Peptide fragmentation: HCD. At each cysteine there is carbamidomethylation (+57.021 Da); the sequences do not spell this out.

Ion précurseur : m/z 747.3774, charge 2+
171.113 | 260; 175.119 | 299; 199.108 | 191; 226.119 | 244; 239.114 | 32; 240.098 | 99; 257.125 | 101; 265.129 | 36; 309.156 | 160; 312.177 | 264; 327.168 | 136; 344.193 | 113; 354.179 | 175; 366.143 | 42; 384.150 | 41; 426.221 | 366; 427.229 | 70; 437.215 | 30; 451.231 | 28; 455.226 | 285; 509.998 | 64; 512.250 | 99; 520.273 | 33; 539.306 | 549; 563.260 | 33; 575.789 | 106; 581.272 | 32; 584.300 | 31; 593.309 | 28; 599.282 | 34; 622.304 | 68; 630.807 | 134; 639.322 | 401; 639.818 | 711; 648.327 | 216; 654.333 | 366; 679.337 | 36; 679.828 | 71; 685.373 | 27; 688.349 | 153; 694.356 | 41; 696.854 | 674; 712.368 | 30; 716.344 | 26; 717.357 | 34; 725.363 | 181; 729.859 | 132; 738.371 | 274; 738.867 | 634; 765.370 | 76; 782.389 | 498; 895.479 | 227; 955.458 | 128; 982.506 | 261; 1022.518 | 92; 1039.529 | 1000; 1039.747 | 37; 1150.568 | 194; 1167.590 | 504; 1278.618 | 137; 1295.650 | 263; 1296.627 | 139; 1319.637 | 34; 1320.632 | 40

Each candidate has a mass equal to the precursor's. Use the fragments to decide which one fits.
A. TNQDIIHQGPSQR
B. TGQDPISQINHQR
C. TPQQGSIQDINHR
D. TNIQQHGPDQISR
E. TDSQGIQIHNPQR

Choice C, TPQQGSIQDINHR. b and y ion matches: 3 for A, 3 for B, 23 for C, 4 for D and 3 for E.

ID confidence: 99%
Matched peaks: 175.119 is y1; 312.177 is y2; 426.221 is y3; 539.306 is y4; 654.333 is y5; 782.389 is y6; 895.479 is y7; 982.506 is y8; 1039.529 is y9; 520.273 is y9++; 1167.590 is y10; 584.300 is y10++; 1295.650 is y11; 648.327 is y11++; 696.854 is y12++; 199.108 is b2; 327.168 is b3; 455.226 is b4; 512.250 is b5; 599.282 is b6; 712.368 is b7; 955.458 is b9; 1319.637 is b12; 765.370 is y6-NH3; 1150.568 is y10-NH3; 575.789 is y10-NH3++; 1278.618 is y11-NH3; 639.322 is y11-H2O++; 639.818 is y11-NH3++; 688.349 is y12-NH3++; 309.156 is b3-H2O; 437.215 is b4-H2O; 581.272 is b6-H2O; 694.356 is b7-H2O; 171.113 is a2; 427.229 is a4; 738.371 is prec-H2O++; 738.867 is prec-NH3++; 226.119 is int PQ; 257.125 is int QQ; 354.179 is int PQQ; 1320.632 is b12 M+1